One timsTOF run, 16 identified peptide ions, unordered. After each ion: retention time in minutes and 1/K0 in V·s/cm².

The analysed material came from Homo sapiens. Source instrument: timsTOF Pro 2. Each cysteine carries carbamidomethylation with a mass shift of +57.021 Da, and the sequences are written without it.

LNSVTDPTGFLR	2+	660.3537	69.9	0.967
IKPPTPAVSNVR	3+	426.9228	42.1	0.785
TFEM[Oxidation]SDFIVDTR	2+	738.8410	65.8	1.031
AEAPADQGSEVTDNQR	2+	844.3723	31.2	1.060
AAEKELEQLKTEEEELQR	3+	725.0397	59.8	0.980
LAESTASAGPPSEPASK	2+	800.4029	36.7	1.032
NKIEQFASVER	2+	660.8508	42.8	0.972
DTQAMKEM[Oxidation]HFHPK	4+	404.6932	25.9	0.731
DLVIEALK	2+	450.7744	68.5	0.832
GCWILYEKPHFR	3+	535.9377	59.4	0.858
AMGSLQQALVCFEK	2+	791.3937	79.5	1.060
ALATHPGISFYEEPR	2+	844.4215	58.2	1.143
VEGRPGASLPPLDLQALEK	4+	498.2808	68.7	0.864
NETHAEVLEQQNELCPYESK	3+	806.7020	55.0	0.952
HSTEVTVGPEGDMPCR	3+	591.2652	44.3	0.917
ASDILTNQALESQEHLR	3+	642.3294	58.4	0.938